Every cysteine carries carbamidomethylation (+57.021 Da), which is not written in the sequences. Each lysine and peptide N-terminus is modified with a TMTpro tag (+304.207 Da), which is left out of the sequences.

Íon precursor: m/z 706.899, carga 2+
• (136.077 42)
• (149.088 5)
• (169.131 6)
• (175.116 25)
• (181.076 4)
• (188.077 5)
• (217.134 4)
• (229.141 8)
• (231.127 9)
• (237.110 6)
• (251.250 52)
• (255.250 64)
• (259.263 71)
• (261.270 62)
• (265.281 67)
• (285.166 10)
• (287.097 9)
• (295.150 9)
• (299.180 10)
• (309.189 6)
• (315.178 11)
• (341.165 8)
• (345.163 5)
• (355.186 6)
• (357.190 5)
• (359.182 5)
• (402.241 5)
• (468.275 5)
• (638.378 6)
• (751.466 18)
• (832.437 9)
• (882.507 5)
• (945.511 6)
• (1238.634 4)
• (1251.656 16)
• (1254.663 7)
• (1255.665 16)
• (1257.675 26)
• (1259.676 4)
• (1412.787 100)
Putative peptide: YLGLMENLR
P(correct): 0.99
PTMs: only the fixed ones
Intensity explained: 30%
Backbone bonds with an ion: 7 of 8
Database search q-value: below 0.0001
Protein: Unconventional myosin-Ic (Myo1c, A0A8C2M4C8)
Location: 648-656
Stretches of unproven order: N7-L8
Assigned peaks:
• (136.077 42) [Y immonium]
• (149.088 5) [unknown]
• (169.131 6) [unknown]
• (175.116 25) [y1+]
• (181.076 4) [unknown]
• (188.077 5) [unknown]
• (217.134 4) [unknown]
• (229.141 8) [unknown]
• (231.127 9) [unknown]
• (237.110 6) [unknown]
• (251.250 52) [unknown]
• (255.250 64) [unknown]
• (259.263 71) [unknown]
• (261.270 62) [unknown]
• (265.281 67) [unknown]
• (285.166 10) [unknown]
• (287.097 9) [unknown]
• (295.150 9) [unknown]
• (299.180 10) [unknown]
• (309.189 6) [unknown]
• (315.178 11) [unknown]
• (341.165 8) [unknown]
• (345.163 5) [unknown]
• (355.186 6) [unknown]
• (357.190 5) [unknown]
• (359.182 5) [unknown]
• (402.241 5) [y3+]
• (468.275 5) [b1+]
• (638.378 6) [b3+]
• (751.466 18) [b4+]
• (832.437 9) [y7+]
• (882.507 5) [b5+]
• (945.511 6) [y8+]
• (1238.634 4) [unknown]
• (1251.656 16) [unknown]
• (1254.663 7) [unknown]
• (1255.665 16) [unknown]
• (1257.675 26) [unknown]
• (1259.676 4) [unknown]
• (1412.787 100) [prec+]

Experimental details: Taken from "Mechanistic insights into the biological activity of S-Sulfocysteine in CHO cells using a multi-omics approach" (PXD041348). The material is from Cricetulus griseus. Experimental condition: run type: fraction series; strain: CHO-K1 GS; material: cells; extract: tryptic peptides, high pH reversed-phase fraction; fraction: fraction 3. Digest: trypsin. Acquired on timsTOF Pro.